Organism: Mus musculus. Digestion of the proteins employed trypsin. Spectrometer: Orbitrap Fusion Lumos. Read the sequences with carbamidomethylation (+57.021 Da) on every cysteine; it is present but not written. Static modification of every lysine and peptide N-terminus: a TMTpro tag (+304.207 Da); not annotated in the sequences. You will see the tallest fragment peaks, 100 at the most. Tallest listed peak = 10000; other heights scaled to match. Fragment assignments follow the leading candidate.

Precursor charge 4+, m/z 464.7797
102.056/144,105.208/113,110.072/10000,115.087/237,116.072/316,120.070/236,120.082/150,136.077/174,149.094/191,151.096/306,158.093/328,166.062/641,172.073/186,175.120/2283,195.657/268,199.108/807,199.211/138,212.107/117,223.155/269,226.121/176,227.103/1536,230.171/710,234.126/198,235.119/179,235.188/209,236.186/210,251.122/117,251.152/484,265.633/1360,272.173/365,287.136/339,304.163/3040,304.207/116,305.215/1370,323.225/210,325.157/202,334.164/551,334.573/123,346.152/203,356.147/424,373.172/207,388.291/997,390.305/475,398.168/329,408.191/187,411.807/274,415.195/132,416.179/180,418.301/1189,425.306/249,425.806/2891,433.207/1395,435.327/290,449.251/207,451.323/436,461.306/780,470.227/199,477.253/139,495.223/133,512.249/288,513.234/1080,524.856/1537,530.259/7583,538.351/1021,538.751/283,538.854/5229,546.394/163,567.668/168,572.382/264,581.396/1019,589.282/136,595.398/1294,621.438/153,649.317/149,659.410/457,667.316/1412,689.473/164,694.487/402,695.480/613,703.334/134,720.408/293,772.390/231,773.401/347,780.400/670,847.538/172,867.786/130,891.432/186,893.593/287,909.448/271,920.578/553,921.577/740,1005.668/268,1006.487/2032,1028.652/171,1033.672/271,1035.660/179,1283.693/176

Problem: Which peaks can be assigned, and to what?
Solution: [(175.12, "y1 +R"), (304.16, "y2 +E"), (433.21, "y3 +E"), (530.26, "y4 +P"), (265.63, "y4²⁺"), (667.32, "y5 +H"), (334.16, "y5²⁺"), (780.40, "y6 +I"), (909.45, "y7 +E"), (418.30, "b1 +I"), (425.81, "b2²⁺ +K"), (538.85, "b4²⁺ +PE"), (595.40, "b5²⁺ +I"), (158.09, "y1-NH3"), (287.14, "y2-NH3"), (415.20, "y3-H2O"), (416.18, "y3-NH3"), (512.25, "y4-H2O"), (513.23, "y4-NH3"), (325.16, "y5-H2O²⁺"), (891.43, "y7-H2O"), (390.31, "a1"), (199.11, "PE-CO internal"), (223.16, "IH-CO internal"), (227.10, "PE internal"), (235.12, "HP internal"), (251.15, "IH internal"), (356.15, "PEE internal"), (659.41, "KPE internal"), (102.06, "imm. E"), (110.07, "imm. H"), (305.22, "cleaved tag")]

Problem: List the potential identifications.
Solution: IKPEIHPEER
Probability correct: 0.99

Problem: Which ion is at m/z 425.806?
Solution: The signal at m/z 425.806 corresponds to b2²⁺, namely the first 2 residues (IK), charge 2+.